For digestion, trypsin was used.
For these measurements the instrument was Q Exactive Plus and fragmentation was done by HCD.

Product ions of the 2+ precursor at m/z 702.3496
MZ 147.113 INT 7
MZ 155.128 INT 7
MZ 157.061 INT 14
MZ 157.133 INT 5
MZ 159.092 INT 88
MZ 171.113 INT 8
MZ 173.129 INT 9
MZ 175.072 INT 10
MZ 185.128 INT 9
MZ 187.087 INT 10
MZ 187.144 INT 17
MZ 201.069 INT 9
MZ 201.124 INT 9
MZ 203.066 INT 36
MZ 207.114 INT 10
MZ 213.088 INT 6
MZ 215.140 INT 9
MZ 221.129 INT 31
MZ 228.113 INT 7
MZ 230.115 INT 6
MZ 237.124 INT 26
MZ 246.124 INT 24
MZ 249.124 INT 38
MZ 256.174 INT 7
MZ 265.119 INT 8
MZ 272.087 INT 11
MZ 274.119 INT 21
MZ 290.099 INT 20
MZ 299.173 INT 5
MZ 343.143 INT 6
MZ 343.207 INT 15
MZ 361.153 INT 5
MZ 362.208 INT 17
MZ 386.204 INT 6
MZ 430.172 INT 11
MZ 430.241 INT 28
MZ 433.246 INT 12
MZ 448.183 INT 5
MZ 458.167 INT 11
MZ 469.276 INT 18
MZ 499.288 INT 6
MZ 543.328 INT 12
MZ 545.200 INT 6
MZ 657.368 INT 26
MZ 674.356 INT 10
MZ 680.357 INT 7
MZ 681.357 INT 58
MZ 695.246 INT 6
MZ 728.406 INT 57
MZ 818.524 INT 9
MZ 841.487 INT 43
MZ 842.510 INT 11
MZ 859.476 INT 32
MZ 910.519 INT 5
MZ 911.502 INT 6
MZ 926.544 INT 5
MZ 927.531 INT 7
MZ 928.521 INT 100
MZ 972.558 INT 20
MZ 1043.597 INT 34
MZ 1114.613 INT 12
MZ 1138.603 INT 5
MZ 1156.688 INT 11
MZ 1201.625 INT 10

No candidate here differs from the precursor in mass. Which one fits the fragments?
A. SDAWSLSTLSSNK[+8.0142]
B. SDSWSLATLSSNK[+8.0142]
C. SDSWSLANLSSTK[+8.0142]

The answer is C.

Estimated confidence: 0.99
Annotation:
155.13 y(1)
256.17 y(2)
343.21 y(3)
430.24 y(4)
543.33 y(5)
657.37 y(6)
728.41 y(7)
841.49 y(8)
928.52 y(9)
1114.61 y(10)
1201.63 y(11)
203.07 b(2)
290.10 b(3)
910.52 y(9)-18
911.50 y(9)-17
272.09 b(3)-18
458.17 b(4)-18
545.20 b(5)-18
175.07 a(2)
157.13 LA-28 internal
173.13 SL-28 internal
185.13 LA internal
201.12 SL internal
246.12 SW-28 internal
274.12 SW internal
299.17 LAN internal
343.14 SWS-18 internal
361.15 SWS internal
386.20 SLAN internal
159.09 imm. W